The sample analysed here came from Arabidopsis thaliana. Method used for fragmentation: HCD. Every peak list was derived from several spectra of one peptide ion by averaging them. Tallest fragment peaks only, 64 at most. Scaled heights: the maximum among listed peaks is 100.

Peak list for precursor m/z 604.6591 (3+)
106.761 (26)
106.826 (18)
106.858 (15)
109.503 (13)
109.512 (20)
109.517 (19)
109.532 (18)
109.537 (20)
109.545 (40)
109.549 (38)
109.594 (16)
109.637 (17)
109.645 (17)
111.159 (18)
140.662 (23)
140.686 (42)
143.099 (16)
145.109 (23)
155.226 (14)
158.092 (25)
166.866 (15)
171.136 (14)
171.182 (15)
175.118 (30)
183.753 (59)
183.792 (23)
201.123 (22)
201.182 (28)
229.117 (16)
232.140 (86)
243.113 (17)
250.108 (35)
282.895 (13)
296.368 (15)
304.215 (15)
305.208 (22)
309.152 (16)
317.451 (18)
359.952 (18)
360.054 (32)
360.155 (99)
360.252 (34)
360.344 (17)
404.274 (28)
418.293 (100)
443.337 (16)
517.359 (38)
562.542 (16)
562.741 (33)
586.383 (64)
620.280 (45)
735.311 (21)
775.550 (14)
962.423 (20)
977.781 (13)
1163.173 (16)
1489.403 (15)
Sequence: (itraq8)-IVSFVGGIDLC(cam)DGR (moderate); alternatively (itraq8)-IVSFVGGLDLC(cam)DGR (very weak)
These differ only by I and L, which have the same mass.
Explained peaks (first sequence):
175.118,y1+ +R
232.140,y2+ +G
620.280,y5+ +LC(cam)D
735.311,y6+ +D
962.423,y9+ +GGI
418.293,b1+ +(itraq8)-I
517.359,b2+ +V
158.092,y1-NH3+
586.383,b3-H2O+
305.208,whole tag